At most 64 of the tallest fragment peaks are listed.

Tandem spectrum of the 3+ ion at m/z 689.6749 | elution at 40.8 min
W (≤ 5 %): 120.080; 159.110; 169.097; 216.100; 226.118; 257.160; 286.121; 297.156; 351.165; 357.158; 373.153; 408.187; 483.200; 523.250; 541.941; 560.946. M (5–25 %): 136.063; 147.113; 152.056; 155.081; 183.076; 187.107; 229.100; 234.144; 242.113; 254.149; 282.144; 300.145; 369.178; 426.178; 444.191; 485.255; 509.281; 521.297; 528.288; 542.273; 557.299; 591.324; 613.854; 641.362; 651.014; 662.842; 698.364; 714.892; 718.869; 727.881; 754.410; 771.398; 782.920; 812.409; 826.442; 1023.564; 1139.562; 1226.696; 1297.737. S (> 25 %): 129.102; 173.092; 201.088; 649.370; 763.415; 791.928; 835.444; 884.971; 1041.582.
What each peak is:
120.080,Imm-F
129.102,y1-H2O+
147.113,y1+
155.081,int. GP
169.097,int. VS-H2O
173.092,a2+
183.076,b2-H2O+
187.107,int. VS
201.088,b2+
226.118,int. PQ
229.100,int. PM
234.144,y2+
242.113,int. SGP
257.160,int. AGK
282.144,b3-H2O+
286.121,int. GPM
357.158,int. GPMA
369.178,b4-H2O+
373.153,int. SGPM
485.255,int. PMAGK
521.297,y9-H3PO4++
523.250,b6-H2O+
613.854,y11-H3PO4++
641.362,y6-H3PO4+
649.370,y12-H3PO4++
662.842,y11++
698.364,y12++
714.892,y13-H3PO4++
763.415,y14-H3PO4++
791.928,y15-H3PO4++
812.409,y14++
835.444,y16-H3PO4++
884.971,y17-H3PO4++
1041.582,y9-H3PO4+
1139.562,y9+
1226.696,y11-H3PO4+
1297.737,y12-H3PO4+
Proposed sequence: EAVSGPMAGKPFRPQS(ph)LSK (confidence 0.90) / EAVSGPMAGKPFRPQSLS(ph)K (confidence 0.10)
The site of the modification is ambiguous.
Mods: phosphorylation on S16
Chemical formula: C87H144N25O29PS
Matched intensity: 76%
Cleavages seen: 7 of 18
Protein's organism: Homo sapiens
Measured neutral mass: 2066.003 Da
Order taken from the database: E1-A2, V3-G5, P6-M7, G9-K10, P11-L17

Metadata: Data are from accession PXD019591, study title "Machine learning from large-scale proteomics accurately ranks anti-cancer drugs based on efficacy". The sample is from Homo sapiens. Recorded for this sample: material: cancer cell line. Digestion was done with trypsin. Tandem mass spectra were obtained on Q Exactive Plus.